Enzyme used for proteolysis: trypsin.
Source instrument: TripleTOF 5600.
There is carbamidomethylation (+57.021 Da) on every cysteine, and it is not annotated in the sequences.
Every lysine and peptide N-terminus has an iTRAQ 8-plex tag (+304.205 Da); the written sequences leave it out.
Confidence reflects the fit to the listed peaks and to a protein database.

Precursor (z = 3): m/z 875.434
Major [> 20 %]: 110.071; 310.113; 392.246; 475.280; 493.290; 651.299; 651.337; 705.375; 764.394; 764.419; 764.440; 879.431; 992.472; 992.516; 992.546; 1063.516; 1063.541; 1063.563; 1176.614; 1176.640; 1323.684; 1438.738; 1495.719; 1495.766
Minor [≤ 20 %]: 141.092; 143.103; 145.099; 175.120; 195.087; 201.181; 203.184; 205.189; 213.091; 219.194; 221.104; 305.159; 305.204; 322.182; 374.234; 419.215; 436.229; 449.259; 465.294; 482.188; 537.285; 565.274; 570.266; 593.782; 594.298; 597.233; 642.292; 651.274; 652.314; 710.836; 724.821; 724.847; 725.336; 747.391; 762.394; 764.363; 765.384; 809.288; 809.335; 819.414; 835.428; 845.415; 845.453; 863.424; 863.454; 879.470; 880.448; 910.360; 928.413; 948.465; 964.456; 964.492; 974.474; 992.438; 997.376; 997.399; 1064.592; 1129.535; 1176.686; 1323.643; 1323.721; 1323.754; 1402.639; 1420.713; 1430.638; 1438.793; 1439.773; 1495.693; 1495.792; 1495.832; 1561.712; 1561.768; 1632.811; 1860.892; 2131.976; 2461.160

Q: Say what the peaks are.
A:
175.120	y1+
322.182	y2+
436.229	y3+
537.285	y4+
594.298	y5+
764.394	y7+
879.431	y8+
992.516	y9+
1063.563	y10+
1176.640	y11+
1323.721	y12+
1438.738	y13+
1495.766	y14+
2131.976	y20+
392.246	b1+
493.290	b2+
705.375	b4+
762.394	b5+
863.454	b6+
992.472	b7+
1129.535	b8+
565.274	b8++
593.782	b9++
651.299	b10++
724.821	b11++
1561.768	b12+
1632.811	b13+
1860.892	b15+
305.159	y2-NH3+
747.391	y7-NH3+
1420.713	y13-H2O+
475.280	b2-H2O+
845.415	b6-H2O+
974.474	b7-H2O+
642.292	b10-H2O++
1430.638	b11-H2O+
465.294	a2+
964.492	a7+
195.087	int(HG)
310.113	int(HGD)
110.071	immonium H

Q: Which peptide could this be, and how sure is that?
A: STPDGTEHGDFLALDLGGTNFR [very high, 99%]

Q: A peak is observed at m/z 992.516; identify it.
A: The ion y9+ accounts for m/z 992.516: the last 9 residues (LDLGGTNFR), charge 1+.

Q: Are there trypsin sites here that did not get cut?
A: No, none.

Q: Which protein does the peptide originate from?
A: hexokinase (HK1, A0ABI7Y7U3), residues 657 to 678.